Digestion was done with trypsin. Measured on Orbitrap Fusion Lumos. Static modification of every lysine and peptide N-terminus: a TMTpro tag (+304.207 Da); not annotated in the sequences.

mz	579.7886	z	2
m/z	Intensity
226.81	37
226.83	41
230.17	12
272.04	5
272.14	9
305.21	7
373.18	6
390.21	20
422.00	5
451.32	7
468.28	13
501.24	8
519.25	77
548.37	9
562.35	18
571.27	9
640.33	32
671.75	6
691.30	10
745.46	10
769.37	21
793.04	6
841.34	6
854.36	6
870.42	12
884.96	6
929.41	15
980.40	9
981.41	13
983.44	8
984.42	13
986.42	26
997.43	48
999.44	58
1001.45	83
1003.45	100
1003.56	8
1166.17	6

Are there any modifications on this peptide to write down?
No reportable modification.

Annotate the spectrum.
272.14 [y2-NH3] | 305.21 [tag ion] | 373.18 [y3-NH3] | 390.21 [y3] | 468.28 [b1] | 501.24 [y4-H2O] | 519.25 [y4] | 571.27 [precursor-NH3(2+)] | 640.33 [b3] | 691.30 [y6] | 769.37 [b4] | 870.42 [b5]

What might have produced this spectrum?
YGDETNR
Confidence: fairly confident